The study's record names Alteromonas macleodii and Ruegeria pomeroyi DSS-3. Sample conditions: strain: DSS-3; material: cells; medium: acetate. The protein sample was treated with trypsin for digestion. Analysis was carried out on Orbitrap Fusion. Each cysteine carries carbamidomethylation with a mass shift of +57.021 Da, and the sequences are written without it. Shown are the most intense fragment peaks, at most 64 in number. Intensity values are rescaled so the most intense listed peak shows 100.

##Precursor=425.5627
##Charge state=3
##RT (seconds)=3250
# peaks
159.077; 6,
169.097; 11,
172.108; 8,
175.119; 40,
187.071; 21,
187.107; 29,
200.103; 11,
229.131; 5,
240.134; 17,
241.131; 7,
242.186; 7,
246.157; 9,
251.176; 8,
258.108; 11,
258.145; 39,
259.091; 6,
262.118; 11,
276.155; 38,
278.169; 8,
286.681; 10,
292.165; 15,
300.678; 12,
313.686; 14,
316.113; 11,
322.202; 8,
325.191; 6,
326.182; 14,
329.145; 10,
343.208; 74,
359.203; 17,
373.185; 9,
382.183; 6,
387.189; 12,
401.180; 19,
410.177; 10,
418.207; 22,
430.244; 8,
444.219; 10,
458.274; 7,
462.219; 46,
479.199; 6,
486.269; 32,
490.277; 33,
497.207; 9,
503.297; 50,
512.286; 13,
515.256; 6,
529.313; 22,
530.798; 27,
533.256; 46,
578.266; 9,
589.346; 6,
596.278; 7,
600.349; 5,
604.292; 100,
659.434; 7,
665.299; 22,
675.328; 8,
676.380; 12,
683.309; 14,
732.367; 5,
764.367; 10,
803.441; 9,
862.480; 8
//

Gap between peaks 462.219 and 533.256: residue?
The spacing comes out at 71.037. That corresponds to alanine (A), residue mass 71.037.

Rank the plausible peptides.
LKFNPAAAGEEK
How sure: 99%

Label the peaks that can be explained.
y2 = 276.16 | y4 = 462.22 | y5 = 533.26 | y6 = 604.29 | y7 = 675.33 | b2 = 242.19 | b4 = 503.30 | b5 = 600.35 | b5++ = 300.68 | y2-H2O = 258.15 | y3-H2O = 387.19 | b4-NH3 = 486.27 | b5-NH3++ = 292.17 | internal-AAG = 200.10 | internal-PAA = 240.13 | internal-AGE = 258.11 | internal-GEE = 316.11 | internal-AAGE = 329.15
Further peaks fit a co-eluting peptide: SGGAHSVSVFPAR [z=3] - y1 = 175.12 | y2 = 246.16 | y3 = 343.21 | b5 = 410.18 | y4 = 490.28 | b6 = 497.21 | y5 = 589.35 | b7 = 596.28 | y6 = 676.38 | b8 = 683.31 | y8 = 862.48